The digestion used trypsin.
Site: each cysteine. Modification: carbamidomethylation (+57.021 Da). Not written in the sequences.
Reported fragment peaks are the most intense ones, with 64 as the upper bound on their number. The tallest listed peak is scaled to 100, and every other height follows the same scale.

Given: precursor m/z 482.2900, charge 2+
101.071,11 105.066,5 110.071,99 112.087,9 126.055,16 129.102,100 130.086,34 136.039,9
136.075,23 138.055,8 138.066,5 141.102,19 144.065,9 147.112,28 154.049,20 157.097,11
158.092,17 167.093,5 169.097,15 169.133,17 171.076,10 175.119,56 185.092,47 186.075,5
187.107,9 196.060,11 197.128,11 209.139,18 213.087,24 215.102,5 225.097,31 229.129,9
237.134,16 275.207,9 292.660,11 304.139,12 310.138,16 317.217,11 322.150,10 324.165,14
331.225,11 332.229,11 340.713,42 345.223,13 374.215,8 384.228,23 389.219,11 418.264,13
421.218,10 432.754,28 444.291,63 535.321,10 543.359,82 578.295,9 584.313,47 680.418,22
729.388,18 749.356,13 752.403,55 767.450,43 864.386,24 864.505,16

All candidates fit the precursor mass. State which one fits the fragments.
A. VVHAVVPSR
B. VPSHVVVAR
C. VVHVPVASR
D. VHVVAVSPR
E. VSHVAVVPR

B, peptide VPSHVVVAR. Tally of matched b and y ions: 3 for A, 12 for B, 3 for C, 4 for D and 5 for E.

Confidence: 0.99
Peak identities:
* 175.119 = y1
* 345.223 = y3
* 444.291 = y4
* 543.359 = y5
* 680.418 = y6
* 340.713 = y6²⁺
* 767.450 = y7
* 384.228 = y7²⁺
* 864.505 = y8
* 432.754 = y8²⁺
* 197.128 = b2
* 421.218 = b4
* 158.092 = y1-NH3
* 229.129 = y2-NH3
* 169.133 = a2
* 157.097 = int(PS-CO)
* 185.092 = int(PS)
* 209.139 = int(HV-CO)
* 225.097 = int(SH)
* 237.134 = int(HV)
* 304.139 = int(PSH-H2O)
* 322.150 = int(PSH)
* 324.165 = int(SHV)
* 110.071 = immonium H
* 112.087 = immonium R-NH3